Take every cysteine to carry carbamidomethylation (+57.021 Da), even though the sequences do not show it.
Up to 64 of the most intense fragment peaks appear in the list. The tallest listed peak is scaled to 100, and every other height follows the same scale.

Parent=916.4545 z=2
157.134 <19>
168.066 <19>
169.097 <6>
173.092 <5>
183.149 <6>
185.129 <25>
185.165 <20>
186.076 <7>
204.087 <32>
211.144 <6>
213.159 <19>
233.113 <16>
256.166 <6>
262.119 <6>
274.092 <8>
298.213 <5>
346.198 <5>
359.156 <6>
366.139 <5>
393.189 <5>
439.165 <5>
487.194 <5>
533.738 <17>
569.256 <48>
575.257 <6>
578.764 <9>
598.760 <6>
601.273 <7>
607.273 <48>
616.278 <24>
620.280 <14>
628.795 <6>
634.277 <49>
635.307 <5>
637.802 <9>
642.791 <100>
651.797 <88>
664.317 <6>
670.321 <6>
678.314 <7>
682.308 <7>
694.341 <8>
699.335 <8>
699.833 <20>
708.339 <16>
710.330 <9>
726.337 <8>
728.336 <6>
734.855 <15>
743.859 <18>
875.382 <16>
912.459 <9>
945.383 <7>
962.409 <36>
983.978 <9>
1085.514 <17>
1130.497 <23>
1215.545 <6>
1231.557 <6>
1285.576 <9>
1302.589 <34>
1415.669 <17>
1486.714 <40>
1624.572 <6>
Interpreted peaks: y2+ +VD at 233.113; y3+ +I at 346.198; b2+ +FN at 262.119; b5+ +NQA at 575.257; b7+ +YH at 875.382; b8+ +S at 962.409; b10+ +PA at 1130.497; b11+ +T at 1231.557; b11++ at 616.278; b12+ +A at 1302.589; b12++ at 651.797; b13+ +L at 1415.669; b13++ at 708.339; b14+ +A at 1486.714; b14++ at 743.859; b4-NH3+ at 487.194; b8-NH3+ at 945.383; b11-H2O++ at 607.273; b12-H2O++ at 642.791; b13-H2O++ at 699.335; b13-NH3++ at 699.833; b14-H2O++ at 734.855; int. AL-CO at 157.134; int. PA at 169.097; int. AT at 173.092; int. AL at 185.129; int. IV-CO at 185.165; int. IV at 213.159; int. ALA at 256.166; int. LAI at 298.213; int. HSPA at 393.189
Peptide call: FNNQAYHSPATALAIVD
Probability correct: 0.99
Close rivals: none found
Formula: C82H122N22O26
Monoisotopic mass: 1830.8901 Da
Cleavages seen: 10 of 16
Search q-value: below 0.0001
Protein match: Phospholipid-transporting ATPase ABCA3 (Abca3, Q8R420)
Protein positions: 1042-1058
Neutral mass: 1830.894 Da
Order taken from the database: F1-N2, N3-A5, Y6-H7, P9-A10, V16-D17

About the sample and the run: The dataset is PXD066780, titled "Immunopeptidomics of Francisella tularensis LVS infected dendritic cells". Note that the peptides were measured with no protease digestion. Instrument used: Q Exactive.